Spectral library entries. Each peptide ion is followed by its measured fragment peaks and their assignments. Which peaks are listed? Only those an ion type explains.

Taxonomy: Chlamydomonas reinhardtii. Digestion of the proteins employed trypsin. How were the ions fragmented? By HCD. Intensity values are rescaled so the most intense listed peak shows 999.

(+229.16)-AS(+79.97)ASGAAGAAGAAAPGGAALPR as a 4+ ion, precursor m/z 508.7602
115.086	100	internal AA-28
143.081	113	internal AA
155.081	501	internal PG
158.091	62	y1-17
175.118	165	y1
200.102	526	internal GAA
212.102	213	internal PGG
226.118	228	internal APG
230.169	124	cleaved tag
255.144	327	y2-17
257.123	128	internal GAAG
271.139	160	internal AAGA
272.170	265	y2
273.211	69	a1
283.138	274	internal APGG
297.154	133	internal AAPG
301.206	96	b1
354.175	294	internal PGGAA
369.715	357	y8^2
370.226	63	b2-98
385.254	132	y3
439.264	101	y4-17
441.264	162	b3-98
456.291	250	y4
467.259	114	internal PGGAAL
468.207	71	b2
527.328	101	y5
567.305	102	y14-17^2
584.348	297	y6
585.314	268	b5-98
608.262	163	b4-18
641.370	966	y7
656.354	231	b6-98
665.282	206	b5-18
683.292	276	b5
738.422	999	y8
754.330	380	b6
784.411	121	b8-98
809.459	118	y9
825.368	67	b7
880.497	118	y10
882.388	307	b8
953.424	82	b9
Posterior probability: 0.99

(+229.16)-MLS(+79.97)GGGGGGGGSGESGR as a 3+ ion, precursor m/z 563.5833
112.087	214	Imm-R-17
158.092	271	y1-17
172.071	129	internal GGG
175.118	617	y1
184.071	123	internal GGS-18
202.082	45	internal GGS
230.169	999	cleaved tag
232.139	253	y2
287.631	55	y6-18^2
302.144	63	y3-17
316.141	48	y7-18^2
319.171	454	y3
333.213	49	a1
361.208	276	b1
430.200	52	y4-18
448.213	59	y4
474.292	181	b2
487.223	127	y5-18
505.235	630	y5
543.314	150	b3-98
574.254	75	y6-18
592.264	337	y6
600.336	132	b4-98
631.276	135	y7-18
649.284	253	y7
657.355	223	b5-98
706.309	249	y8
714.379	177	b6-98
763.325	213	y9
771.400	190	b7-98
820.351	56	y10
828.417	63	b8-98
Posterior probability: 0.99

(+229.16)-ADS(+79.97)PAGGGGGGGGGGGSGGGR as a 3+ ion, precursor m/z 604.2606
112.086	44	Imm-R-17
115.050	241	internal GG
158.092	92	y1-17
172.071	232	internal GGG
175.118	97	y1
229.092	170	internal GGGG
230.169	116	cleaved tag
265.126	56	y7-18^2
289.161	56	y3
293.637	64	y8-18^2
301.206	86	b1
329.155	47	y4-17
346.181	236	y4
416.232	179	b2
433.214	175	y5
485.254	999	b3-98
490.235	254	y6
547.256	314	y7
582.306	249	b4-98
583.229	129	b3
653.342	217	b5-98
661.298	400	y9
680.284	57	b4
710.365	134	b6-98
718.320	348	y10
723.324	149	a5
751.319	165	b5
767.385	76	b7-98
775.340	302	y11
808.341	62	b6
824.409	61	b8-98
832.360	171	y12
881.426	70	b9-98
889.382	110	y13
946.405	66	y14
1003.427	48	y15
1060.448	118	y16
Posterior probability: 0.99